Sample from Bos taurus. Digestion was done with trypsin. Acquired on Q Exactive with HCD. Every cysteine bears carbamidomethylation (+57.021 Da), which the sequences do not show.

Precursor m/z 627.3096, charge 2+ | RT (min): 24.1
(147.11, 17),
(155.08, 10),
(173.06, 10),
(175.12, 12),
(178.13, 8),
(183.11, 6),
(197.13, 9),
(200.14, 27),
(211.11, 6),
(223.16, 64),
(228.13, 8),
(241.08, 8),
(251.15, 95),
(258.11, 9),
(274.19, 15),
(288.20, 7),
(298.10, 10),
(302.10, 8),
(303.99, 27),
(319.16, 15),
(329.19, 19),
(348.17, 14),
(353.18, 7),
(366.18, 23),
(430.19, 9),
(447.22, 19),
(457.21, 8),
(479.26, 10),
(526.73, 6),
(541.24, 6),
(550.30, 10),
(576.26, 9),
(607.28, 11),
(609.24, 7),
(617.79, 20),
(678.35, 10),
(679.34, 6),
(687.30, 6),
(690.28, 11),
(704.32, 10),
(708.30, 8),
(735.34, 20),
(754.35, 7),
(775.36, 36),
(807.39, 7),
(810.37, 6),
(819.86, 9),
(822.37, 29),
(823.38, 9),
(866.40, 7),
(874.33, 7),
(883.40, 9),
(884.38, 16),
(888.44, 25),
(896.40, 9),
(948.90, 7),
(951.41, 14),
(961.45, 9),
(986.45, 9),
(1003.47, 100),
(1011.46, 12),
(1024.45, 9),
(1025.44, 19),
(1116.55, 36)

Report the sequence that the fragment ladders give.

Converting the precursor at m/z 627.3096 (2+) to neutral mass gives 1252.605 Da.

In the y series, reading runs from the C-terminus and begins at water plus a proton (19.018):
y1 147.11: +128.09 = K
y3 319.16: +172.05 = a gap that fits D + G (order open)
y4 447.22: +128.06 = Q
y5 576.26: +129.04 = E
y6 704.32: +128.06 = Q
y7 775.36: +71.04 = A
y8 888.44: +113.08 = L/I
y9 1003.47: +115.03 = D
y10 1116.55: +113.08 = L/I
The whole peptide (MH+) lies 137.06 above the last y ion, matching H

b series from the N-terminal end, starting value H+ (1.007):
b2 251.15: +250.14 = a gap that fits H + L/I (order open)
b3 366.18: +115.03 = D
b4 479.26: +113.08 = L/I
b5 550.30: +71.04 = A
b6 678.35: +128.05 = Q
b7 807.39: +129.04 = E

Reading, N- to C-terminus: HLDLAQEQ[172.05 Da]K (unresolved stretches are given as masses). Any L could be I.

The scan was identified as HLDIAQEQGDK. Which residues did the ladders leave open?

- GD: calculated 172.048, observed 172.05
Whole peptide: calculated 1252.605 Da, measured 1252.605.

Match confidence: firm, 99%
Peak labels: y1 at 147.11, internal-GD at 173.06, a2 at 223.16, b2 at 251.15, internal-QE at 258.11, y3 at 319.16, b3-H2O at 348.17, b3 at 366.18, y4-NH3 at 430.19, y4 at 447.22, b4 at 479.26, b5 at 550.30, y5 at 576.26, b6 at 678.35, y6-NH3 at 687.30, y6 at 704.32, y7 at 775.36, b7 at 807.39, y8 at 888.44, y9-NH3 at 986.45, y9 at 1003.47, y10 at 1116.55